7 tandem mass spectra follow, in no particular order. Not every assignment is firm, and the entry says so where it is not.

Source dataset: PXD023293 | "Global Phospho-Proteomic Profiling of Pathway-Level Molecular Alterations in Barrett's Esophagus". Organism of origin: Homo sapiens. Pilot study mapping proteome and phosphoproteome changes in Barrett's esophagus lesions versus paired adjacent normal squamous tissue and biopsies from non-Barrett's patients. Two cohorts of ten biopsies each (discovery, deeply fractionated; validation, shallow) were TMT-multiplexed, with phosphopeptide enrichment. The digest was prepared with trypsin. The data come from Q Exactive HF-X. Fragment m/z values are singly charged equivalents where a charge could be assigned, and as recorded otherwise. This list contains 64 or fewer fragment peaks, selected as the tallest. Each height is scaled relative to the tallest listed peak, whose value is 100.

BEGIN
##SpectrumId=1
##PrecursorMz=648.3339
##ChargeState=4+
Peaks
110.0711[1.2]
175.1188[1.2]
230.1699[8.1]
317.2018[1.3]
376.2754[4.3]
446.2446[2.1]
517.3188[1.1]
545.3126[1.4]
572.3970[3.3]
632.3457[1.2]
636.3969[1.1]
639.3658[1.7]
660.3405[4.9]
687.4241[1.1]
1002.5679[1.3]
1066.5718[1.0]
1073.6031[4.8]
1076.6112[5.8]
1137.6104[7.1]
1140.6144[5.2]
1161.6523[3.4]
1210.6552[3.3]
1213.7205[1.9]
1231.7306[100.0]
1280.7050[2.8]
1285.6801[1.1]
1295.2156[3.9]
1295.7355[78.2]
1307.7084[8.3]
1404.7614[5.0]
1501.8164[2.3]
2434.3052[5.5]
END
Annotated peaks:
110.0711  imm H
175.1188  y1
230.1699  whole tag
1210.6552  y8
1307.7084  y9
1404.7614  y10
1501.8164  y11
Hits:
- (+42.01)-SSDASQGVITTPPPPSMPHK(+229.16)ER (90%)
Calculated mass: 2589.3060 Da
Mass error: +0.2 ppm
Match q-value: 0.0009

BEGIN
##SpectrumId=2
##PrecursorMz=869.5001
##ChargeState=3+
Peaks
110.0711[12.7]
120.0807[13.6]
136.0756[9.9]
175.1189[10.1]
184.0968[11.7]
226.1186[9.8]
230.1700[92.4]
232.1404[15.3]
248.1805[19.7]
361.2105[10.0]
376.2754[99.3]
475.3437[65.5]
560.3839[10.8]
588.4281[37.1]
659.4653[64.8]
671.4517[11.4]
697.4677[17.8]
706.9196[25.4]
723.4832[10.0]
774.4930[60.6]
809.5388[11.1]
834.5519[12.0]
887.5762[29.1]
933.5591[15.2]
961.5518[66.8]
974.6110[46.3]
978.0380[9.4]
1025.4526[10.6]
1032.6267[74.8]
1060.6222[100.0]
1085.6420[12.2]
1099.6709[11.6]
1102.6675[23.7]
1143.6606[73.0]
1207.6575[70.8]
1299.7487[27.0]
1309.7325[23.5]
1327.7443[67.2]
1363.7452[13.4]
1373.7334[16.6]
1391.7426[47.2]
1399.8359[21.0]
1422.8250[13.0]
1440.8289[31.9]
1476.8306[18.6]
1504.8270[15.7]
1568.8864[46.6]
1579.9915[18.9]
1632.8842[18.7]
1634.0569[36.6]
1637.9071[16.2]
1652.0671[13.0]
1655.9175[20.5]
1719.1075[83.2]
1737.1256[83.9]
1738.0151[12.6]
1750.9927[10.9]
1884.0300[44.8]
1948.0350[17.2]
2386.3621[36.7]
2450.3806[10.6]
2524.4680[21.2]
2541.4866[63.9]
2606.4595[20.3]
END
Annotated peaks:
230.1700  whole tag
361.2105  b1
376.2754  y1
475.3437  y2
588.4281  y3
659.4653  y4
774.4930  y5
887.5762  y6
933.5591  a4
961.5518  b4
974.6110  y7
1032.6267  a5
1060.6222  b5
1085.6420  y8-NH3
1102.6675  y8
1143.6606  b6-CH4SO
1207.6575  b6
1327.7443  b8-CH4SO
1363.7452  a8
1373.7334  b8-H2O
1391.7426  b8
1399.8359  y11
1440.8289  b9-CH4SO
1476.8306  a9
1504.8270  b9
1568.8864  b10-CH4SO
1632.8842  b10
1655.9175  b11-CH4SO
1884.0300  b13-CH4SO
1948.0350  b13
Hits:
- (+229.16)-MNK(+229.16)EVM(+15.99)PSIQSLDALVK(+229.16) (99%)
Calculated mass: 2605.4792 Da
Mass error: -0.3 ppm
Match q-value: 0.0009

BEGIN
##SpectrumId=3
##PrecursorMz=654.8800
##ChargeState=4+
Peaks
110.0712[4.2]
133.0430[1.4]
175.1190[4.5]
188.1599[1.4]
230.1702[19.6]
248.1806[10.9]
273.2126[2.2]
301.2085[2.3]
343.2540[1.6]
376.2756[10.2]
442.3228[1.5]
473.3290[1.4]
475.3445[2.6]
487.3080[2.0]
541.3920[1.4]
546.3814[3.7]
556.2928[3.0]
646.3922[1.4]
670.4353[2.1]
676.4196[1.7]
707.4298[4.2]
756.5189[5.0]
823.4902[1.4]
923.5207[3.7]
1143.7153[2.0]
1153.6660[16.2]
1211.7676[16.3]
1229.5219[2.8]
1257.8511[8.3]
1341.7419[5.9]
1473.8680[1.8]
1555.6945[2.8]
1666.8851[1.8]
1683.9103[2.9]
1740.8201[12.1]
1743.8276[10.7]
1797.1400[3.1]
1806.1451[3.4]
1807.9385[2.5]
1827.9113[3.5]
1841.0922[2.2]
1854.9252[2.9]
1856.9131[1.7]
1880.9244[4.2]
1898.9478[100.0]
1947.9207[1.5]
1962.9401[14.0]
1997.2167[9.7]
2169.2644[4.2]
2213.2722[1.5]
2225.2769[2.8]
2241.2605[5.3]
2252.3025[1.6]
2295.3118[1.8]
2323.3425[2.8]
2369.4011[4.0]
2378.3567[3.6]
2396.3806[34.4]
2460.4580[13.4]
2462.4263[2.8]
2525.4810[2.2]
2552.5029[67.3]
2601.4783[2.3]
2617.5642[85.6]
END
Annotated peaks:
230.1702  whole tag
273.2126  a1
301.2085  b1
376.2756  y1
475.3445  y2
546.3814  y3
556.2928  b4-CH4SO
756.5189  y5
1211.7676  y9
1341.7419  b9-CH4SO
1683.9103  b12-CH4SO
1797.1400  y12
1997.2167  y14
2169.2644  y16
2252.3025  y17-CH4SO
Hits:
- (+229.16)-AM(+15.99)GDAEIK(+229.16)DGERLPLAVK(+229.16) (90%)
Calculated mass: 2615.4925 Da
Mass error: -0.6 ppm
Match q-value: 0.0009

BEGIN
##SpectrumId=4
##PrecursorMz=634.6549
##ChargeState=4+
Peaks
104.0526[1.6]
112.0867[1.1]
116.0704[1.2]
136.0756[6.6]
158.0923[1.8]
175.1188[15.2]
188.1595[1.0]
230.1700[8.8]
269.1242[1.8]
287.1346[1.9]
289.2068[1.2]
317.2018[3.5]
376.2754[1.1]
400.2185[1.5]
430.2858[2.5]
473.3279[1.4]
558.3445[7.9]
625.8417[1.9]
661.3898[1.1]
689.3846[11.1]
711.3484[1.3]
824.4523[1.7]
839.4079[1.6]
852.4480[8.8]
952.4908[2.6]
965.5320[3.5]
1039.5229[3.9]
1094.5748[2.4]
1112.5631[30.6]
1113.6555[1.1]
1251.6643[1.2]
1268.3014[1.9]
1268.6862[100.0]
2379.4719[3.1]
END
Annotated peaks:
104.0526  imm M
230.1700  whole tag
376.2754  y1
1268.3014  parent++
Hits:
- (+229.16)-GLVMVK(+229.16)PGSIK(+229.16)PHQK(+229.16) (60%)
- (+229.16)-QK(+229.16)ANFK(+229.16)HYK(+229.16)PK(+229.16) as its M+1 isotope (5%)
- something unlisted (35%)

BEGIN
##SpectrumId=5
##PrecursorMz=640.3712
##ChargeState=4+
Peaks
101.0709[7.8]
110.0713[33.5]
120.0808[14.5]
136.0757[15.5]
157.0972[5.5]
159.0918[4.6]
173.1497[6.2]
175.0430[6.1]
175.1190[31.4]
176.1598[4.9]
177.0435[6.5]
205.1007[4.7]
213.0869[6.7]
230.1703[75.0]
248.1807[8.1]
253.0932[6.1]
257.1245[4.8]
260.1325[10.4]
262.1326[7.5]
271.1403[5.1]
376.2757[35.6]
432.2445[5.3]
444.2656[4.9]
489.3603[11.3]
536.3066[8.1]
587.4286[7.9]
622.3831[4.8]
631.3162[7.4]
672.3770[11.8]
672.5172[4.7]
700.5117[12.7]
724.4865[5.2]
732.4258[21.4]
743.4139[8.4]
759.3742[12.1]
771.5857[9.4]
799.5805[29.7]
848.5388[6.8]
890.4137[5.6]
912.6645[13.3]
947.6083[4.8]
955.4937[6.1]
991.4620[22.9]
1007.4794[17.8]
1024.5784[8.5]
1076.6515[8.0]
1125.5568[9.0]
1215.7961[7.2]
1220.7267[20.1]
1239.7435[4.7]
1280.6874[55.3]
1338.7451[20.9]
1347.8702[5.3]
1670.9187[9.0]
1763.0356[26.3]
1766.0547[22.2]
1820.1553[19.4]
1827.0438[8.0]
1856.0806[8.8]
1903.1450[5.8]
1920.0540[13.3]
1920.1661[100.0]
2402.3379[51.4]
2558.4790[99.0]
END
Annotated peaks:
120.0808  imm F
230.1703  whole tag
376.2757  y1
536.3066  y2
732.4258  y4
848.5388  b3
947.6083  b4
1076.6515  b5
1220.7267  y6
1338.7451  b7
1827.0438  b9
2558.4790  parent
Hits:
- (+229.16)-NK(+229.16)FVEFDMK(+229.16)PVC(+57.02)K(+229.16) (90%)
Calculated mass: 2557.4572 Da
Mass error: -0.6 ppm
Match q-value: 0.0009

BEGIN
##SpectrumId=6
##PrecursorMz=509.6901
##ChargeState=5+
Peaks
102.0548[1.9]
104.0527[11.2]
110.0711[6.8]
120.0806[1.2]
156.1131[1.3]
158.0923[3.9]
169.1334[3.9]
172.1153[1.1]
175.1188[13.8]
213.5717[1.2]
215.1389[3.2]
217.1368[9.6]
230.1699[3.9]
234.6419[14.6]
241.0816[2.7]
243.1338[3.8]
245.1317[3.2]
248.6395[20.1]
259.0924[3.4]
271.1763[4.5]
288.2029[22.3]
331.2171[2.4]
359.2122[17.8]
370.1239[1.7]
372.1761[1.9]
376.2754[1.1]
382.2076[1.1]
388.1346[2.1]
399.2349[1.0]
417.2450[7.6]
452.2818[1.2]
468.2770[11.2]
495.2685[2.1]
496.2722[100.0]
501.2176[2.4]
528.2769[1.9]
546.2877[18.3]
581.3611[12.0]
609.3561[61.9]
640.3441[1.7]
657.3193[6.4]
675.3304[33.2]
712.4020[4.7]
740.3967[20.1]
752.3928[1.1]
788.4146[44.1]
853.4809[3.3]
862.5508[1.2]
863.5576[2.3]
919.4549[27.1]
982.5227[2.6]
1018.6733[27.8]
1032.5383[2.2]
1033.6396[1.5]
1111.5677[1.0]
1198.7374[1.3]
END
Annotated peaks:
102.0548  imm E
110.0711  imm H
120.0806  imm F
230.1699  whole tag
376.2754  y1
640.3441  b3
1033.6396  y5
Hits:
- (+229.16)-C(+57.02)LHPLANETFVAK(+229.16)DNK(+229.16) (60%)
- something unlisted (40%)

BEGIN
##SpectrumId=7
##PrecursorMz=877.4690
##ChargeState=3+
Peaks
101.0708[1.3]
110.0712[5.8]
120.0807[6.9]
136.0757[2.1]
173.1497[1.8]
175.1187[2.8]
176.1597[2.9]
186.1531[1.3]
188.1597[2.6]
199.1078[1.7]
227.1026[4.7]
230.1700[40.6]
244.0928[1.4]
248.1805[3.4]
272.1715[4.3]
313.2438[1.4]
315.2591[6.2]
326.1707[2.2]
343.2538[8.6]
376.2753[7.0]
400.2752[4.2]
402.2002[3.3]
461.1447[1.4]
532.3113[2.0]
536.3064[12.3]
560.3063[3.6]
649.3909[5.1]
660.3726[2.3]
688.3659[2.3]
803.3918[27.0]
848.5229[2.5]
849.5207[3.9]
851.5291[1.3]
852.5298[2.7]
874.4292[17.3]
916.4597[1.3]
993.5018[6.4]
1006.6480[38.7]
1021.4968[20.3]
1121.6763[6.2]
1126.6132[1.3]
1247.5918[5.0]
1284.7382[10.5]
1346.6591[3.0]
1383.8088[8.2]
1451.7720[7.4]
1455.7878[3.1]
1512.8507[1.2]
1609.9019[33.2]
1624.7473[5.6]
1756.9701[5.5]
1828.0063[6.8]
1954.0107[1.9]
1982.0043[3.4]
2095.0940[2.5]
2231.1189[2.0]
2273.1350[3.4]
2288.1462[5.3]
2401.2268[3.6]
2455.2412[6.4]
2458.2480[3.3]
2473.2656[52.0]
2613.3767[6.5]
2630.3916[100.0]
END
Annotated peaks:
101.0708  imm Q
120.0807  imm F
136.0757  imm Y
199.1078  int(PE-CO)
227.1026  int(PE)
230.1700  whole tag
244.0928  int(QD)
315.2591  a1
326.1707  int(PEV)
343.2538  b1
376.2753  y1
400.2752  b2
461.1447  int(GC(+57.02)QD)
532.3113  a3
536.3064  y2
560.3063  b3
649.3909  y3
660.3726  a4
688.3659  b4
803.3918  b5
874.4292  b6
993.5018  a7
1006.6480  y4
1021.4968  b7
1121.6763  y5
1247.5918  b9
1284.7382  y6
1346.6591  b10
1383.8088  y7
1512.8507  y8
1609.9019  y9
1624.7473  b12
1756.9701  y10
1828.0063  y11
1954.0107  a13
1982.0043  b13
2095.0940  b14
2231.1189  y14
2288.1462  y15
2630.3916  parent
Hits:
- (+229.16)-LGC(+57.02)QDAFPEVYDK(+229.16)IC(+57.02)K(+229.16) (99%)
Calculated mass: 2629.3853 Da
Mass error: -0.0 ppm
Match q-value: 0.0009